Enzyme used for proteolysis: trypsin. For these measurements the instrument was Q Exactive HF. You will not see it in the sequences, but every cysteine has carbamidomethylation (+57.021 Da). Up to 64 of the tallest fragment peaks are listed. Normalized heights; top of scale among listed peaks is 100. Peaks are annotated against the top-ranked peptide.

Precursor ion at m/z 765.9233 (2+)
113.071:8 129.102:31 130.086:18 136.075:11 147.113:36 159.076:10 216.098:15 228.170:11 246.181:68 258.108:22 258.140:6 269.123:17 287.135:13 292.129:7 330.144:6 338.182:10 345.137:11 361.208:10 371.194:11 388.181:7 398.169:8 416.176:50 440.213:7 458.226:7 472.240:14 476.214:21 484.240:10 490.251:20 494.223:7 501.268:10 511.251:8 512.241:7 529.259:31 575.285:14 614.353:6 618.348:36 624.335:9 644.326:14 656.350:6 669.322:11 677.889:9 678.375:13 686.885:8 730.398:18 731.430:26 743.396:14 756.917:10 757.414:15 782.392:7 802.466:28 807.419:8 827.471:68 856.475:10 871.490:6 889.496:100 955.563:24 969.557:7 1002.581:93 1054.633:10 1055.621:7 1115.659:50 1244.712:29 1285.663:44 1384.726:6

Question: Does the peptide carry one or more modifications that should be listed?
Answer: No, none to report.

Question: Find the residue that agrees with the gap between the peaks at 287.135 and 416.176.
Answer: The observed gap, 129.041, agrees with the residue mass of glutamate (E), 129.043.

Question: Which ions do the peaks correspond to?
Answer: 147.11 = y1+ +K; 246.18 = y2+ +V; 361.21 = y3+ +D; 490.25 = y4+ +E; 618.35 = y5+ +K; 731.43 = y6+ +I; 802.47 = y7+ +A; 889.50 = y8+ +S; 1002.58 = y9+ +L; 1115.66 = y10+ +L; 1244.71 = y11+ +E; 686.89 = y12++ +Q; 730.40 = y13++ +S; 159.08 = b2+ +AS; 287.14 = b3+ +Q; 416.18 = b4+ +E; 529.26 = b5+ +L; 1285.66 = b12+; 1384.73 = b13+ +V; 129.10 = y1-H2O+; 130.09 = y1-NH3+; 228.17 = y2-H2O+; 472.24 = y4-H2O+; 871.49 = y8-H2O+; 677.89 = y12-H2O++; 678.38 = y12-NH3++; 269.12 = b3-H2O+; 398.17 = b4-H2O+; 511.25 = b5-H2O+; 512.24 = b5-NH3+; 624.34 = b6-H2O+; 782.39 = b8-H2O+; 388.18 = a4+; 501.27 = a5+; 756.92 = prec-H2O++; 757.41 = prec-NH3++; 216.10 = internal SQ; 258.11 = internal QE; 345.14 = internal SQE; 371.19 = internal QEL; 458.23 = internal SQEL

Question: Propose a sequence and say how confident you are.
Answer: ASQELLSAIKEDVK
Conf.: near certain

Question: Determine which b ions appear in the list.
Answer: b2, b3, b4, b5, b12 and b13.